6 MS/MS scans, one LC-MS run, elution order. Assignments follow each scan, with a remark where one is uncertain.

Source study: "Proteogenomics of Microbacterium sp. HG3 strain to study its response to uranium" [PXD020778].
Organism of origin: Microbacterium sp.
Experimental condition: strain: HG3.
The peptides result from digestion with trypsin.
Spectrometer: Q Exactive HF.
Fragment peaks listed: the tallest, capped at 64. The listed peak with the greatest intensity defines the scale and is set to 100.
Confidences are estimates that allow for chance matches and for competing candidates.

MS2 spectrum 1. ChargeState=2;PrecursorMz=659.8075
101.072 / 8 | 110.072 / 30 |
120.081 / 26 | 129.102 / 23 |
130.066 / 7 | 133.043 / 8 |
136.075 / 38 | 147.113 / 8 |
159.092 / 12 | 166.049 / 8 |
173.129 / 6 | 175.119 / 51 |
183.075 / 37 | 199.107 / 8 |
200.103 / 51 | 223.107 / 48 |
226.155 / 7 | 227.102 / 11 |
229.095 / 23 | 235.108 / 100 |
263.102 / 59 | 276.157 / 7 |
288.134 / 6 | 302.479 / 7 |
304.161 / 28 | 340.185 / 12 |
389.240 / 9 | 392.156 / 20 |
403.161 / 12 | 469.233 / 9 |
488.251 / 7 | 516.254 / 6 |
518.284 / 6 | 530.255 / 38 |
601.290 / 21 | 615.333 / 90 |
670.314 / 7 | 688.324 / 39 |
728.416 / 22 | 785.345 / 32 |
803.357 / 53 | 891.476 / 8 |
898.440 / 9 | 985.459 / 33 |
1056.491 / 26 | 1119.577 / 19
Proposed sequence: no confident match

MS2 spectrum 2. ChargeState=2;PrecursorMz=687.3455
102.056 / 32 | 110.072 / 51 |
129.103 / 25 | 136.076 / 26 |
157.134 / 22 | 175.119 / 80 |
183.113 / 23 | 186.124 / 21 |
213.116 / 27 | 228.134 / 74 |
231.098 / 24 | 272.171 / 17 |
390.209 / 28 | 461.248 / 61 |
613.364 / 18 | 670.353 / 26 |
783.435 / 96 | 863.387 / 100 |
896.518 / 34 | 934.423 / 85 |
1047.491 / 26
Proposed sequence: not identified
A peptide near this m/z would explain some peaks: IERLEAAITEAGSEEAGSAR, 3+, precursor 687.35. Ions: 175.119 y1+ | 390.209 y4+ | 461.248 y5+ | 783.435 b7+ | 863.387 y9+ | 896.518 b8+ | 934.423 y10+

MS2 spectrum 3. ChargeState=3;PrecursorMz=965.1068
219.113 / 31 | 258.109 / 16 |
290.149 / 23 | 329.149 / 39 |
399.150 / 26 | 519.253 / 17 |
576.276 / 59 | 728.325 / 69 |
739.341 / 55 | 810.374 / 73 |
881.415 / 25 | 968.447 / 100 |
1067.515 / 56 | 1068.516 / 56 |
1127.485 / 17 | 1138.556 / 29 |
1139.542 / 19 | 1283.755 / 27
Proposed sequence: no peptide assigned

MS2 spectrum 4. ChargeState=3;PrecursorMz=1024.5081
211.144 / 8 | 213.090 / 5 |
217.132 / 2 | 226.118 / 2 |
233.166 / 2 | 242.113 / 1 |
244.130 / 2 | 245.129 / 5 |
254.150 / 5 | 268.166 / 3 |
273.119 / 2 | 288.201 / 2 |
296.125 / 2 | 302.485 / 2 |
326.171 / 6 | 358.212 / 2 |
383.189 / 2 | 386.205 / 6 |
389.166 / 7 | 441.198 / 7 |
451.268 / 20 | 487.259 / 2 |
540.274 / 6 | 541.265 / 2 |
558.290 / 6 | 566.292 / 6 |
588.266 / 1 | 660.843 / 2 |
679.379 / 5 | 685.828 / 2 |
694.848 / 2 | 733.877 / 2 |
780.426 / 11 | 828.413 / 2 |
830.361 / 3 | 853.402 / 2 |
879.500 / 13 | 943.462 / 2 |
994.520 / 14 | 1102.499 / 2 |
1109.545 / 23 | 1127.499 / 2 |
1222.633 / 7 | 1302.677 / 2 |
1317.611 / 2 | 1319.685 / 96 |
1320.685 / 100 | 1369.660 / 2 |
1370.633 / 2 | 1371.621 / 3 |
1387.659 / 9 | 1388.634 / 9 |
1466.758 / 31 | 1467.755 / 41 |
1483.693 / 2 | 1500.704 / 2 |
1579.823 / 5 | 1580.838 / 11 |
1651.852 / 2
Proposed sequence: unknown

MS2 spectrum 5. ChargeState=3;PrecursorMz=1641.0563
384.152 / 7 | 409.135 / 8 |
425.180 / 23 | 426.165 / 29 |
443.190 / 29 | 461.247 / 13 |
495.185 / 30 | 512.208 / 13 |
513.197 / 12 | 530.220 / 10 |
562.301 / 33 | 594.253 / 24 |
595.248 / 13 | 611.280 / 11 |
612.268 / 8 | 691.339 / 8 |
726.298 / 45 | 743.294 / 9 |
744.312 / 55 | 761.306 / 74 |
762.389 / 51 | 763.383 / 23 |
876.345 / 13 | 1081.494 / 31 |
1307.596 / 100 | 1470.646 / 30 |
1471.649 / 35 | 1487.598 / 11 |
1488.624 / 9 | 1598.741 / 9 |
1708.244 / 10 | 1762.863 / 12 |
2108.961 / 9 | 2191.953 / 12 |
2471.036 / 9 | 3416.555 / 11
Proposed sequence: unidentified

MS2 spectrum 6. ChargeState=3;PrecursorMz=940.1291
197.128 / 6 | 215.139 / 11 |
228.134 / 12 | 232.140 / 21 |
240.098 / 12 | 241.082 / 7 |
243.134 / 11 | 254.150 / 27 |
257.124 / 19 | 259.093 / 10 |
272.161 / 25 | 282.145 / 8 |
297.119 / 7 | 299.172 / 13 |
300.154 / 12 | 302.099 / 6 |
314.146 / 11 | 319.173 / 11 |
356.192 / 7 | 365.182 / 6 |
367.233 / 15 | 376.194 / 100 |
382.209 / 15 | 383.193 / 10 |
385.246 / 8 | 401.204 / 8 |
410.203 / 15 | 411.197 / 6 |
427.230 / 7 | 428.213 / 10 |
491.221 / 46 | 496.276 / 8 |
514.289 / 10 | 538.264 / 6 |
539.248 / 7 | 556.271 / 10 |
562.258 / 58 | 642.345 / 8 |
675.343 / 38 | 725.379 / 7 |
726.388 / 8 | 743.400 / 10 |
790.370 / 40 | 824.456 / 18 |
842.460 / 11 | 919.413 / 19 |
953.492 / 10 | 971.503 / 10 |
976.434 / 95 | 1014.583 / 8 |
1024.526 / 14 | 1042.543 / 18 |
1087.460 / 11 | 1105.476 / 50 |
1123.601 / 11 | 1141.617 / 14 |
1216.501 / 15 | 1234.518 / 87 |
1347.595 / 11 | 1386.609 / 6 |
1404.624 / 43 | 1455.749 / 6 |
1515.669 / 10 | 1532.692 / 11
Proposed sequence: unknown